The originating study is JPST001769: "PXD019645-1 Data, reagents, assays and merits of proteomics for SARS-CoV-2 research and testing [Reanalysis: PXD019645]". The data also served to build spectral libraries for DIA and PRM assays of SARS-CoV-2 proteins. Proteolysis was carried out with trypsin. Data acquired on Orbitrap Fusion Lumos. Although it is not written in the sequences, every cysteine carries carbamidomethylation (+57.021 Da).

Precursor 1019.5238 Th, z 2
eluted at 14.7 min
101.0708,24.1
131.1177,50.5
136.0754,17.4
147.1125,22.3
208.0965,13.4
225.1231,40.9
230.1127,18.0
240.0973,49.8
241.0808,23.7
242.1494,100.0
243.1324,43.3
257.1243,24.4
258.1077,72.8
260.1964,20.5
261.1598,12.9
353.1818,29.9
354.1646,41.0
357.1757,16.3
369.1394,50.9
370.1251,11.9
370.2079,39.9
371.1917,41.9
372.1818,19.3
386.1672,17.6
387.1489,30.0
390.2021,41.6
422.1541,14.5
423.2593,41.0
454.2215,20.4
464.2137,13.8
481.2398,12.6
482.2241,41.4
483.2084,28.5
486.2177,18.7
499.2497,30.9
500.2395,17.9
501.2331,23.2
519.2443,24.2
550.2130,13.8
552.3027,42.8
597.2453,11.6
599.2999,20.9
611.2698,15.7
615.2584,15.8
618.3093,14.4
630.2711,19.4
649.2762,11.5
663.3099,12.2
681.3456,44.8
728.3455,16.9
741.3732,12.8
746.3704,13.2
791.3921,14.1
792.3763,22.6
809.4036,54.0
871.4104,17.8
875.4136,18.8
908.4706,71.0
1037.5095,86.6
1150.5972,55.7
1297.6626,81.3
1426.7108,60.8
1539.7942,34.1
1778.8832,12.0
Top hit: LQQELEFLEVQEEYIK (very strong, 99%)
Modifications: none | Theoretical neutral mass: 2037.0306 Da | Precursor error: +1.2 ppm | Share of listed intensity explained: 77% | Bonds covered: 14 of 15 | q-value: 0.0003 | Precursor neutral mass: 2037.033 Da
Fragment assignments:
101.0708,24.1 <Imm-Q>
131.1177,50.5 <none>
136.0754,17.4 <Imm-Y>
147.1125,22.3 <y1>
208.0965,13.4 <none>
225.1231,40.9 <b2-NH3>
230.1127,18.0 <internal QE-CO>
240.0973,49.8 <internal QE-H2O>
241.0808,23.7 <none>
242.1494,100.0 <b2>
243.1324,43.3 <internal EL>
257.1243,24.4 <internal QQ>
258.1077,72.8 <internal QE>
260.1964,20.5 <y2>
261.1598,12.9 <internal FL>
353.1818,29.9 <b3-NH3>
354.1646,41.0 <none>
357.1757,16.3 <internal EVQ>
369.1394,50.9 <internal QEE-H2O>
370.1251,11.9 <none>
370.2079,39.9 <b3>
371.1917,41.9 <internal QEL>
372.1818,19.3 <none>
386.1672,17.6 <internal QQE>
387.1489,30.0 <internal QEE>
390.2021,41.6 <internal LEF>
422.1541,14.5 <internal EEY>
423.2593,41.0 <y3>
454.2215,20.4 <none>
464.2137,13.8 <none>
481.2398,12.6 <b4-H2O>
482.2241,41.4 <b4-NH3>
483.2084,28.5 <none>
486.2177,18.7 <internal EVQE>
499.2497,30.9 <b4>
500.2395,17.9 <none>
501.2331,23.2 <none>
519.2443,24.2 <internal ELEF>
550.2130,13.8 <internal QEEY>
552.3027,42.8 <y4>
597.2453,11.6 <none>
599.2999,20.9 <none>
611.2698,15.7 <none>
615.2584,15.8 <none>
618.3093,14.4 <none>
630.2711,19.4 <none>
649.2762,11.5 <none>
663.3099,12.2 <none>
681.3456,44.8 <y5>
728.3455,16.9 <none>
741.3732,12.8 <b6>
746.3704,13.2 <none>
791.3921,14.1 <y6-H2O>
792.3763,22.6 <y6-NH3>
809.4036,54.0 <y6>
871.4104,17.8 <b7-NH3>
875.4136,18.8 <none>
908.4706,71.0 <y7>
1037.5095,86.6 <y8>
1150.5972,55.7 <y9>
1297.6626,81.3 <y10>
1426.7108,60.8 <y11>
1539.7942,34.1 <y12>
1778.8832,12.0 <none>